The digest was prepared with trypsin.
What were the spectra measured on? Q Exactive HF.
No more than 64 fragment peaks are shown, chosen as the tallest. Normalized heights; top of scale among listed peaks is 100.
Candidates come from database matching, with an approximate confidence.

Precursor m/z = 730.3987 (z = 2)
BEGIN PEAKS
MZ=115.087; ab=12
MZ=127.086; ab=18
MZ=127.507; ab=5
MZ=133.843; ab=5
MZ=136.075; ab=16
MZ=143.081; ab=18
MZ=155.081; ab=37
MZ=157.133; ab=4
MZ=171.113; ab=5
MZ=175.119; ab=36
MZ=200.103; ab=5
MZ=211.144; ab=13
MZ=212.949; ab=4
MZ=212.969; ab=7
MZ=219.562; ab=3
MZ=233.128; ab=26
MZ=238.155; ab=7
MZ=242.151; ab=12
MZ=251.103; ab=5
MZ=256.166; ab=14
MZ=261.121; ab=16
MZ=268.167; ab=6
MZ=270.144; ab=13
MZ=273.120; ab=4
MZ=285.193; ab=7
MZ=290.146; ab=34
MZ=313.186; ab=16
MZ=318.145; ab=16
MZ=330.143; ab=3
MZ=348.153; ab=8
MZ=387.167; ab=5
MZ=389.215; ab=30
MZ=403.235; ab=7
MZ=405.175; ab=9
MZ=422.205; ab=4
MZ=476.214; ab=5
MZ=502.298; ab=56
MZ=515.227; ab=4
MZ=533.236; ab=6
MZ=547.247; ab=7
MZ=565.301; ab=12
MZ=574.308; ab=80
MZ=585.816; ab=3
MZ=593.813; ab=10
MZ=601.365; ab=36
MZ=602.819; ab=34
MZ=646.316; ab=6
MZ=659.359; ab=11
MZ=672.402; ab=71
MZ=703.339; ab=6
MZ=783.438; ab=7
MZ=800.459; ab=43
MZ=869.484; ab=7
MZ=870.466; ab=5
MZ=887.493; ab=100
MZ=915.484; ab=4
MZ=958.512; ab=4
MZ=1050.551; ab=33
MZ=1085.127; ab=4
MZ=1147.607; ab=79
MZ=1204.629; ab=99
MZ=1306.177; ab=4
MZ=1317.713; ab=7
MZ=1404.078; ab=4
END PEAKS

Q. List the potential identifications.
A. AAIGPYSQAVLVDR
Certainty: firm
Other contenders: none close

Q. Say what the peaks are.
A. {"y1": 175.119, "y2": 290.146, "y3": 389.215, "y4": 502.298, "y5": 601.365, "y6": 672.402, "y7": 800.459, "y8": 887.493, "y9": 1050.551, "y10": 1147.607, "y10^2": 574.308, "y11": 1204.629, "y11^2": 602.819, "y12": 1317.713, "y12^2": 659.359, "b2": 143.081, "b3": 256.166, "b4": 313.186, "y2-NH3": 273.120, "y7-NH3": 783.438, "y8-H2O": 869.484, "y8-NH3": 870.466, "y10-H2O^2": 565.301, "y11-H2O^2": 593.813, "b3-H2O": 238.155, "a2": 115.087, "a4": 285.193, "internal-GP-CO": 127.086, "internal-GP": 155.081, "internal-IG": 171.113, "internal-QA": 200.103, "internal-PY-CO": 233.128, "internal-AIG": 242.151, "internal-YS": 251.103, "internal-PY": 261.121, "internal-IGP": 268.167, "internal-GPY": 318.145, "internal-PYS-H2O": 330.143, "internal-PYS": 348.153, "internal-GPYS": 405.175, "internal-PYSQ": 476.214, "internal-PYSQA": 547.247, "internal-PYSQAV": 646.316, "imm Y": 136.075}

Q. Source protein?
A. 2-iminobutanoate/2-iminopropanoate deaminase (RIDA, Q3T114), residues 16 to 29.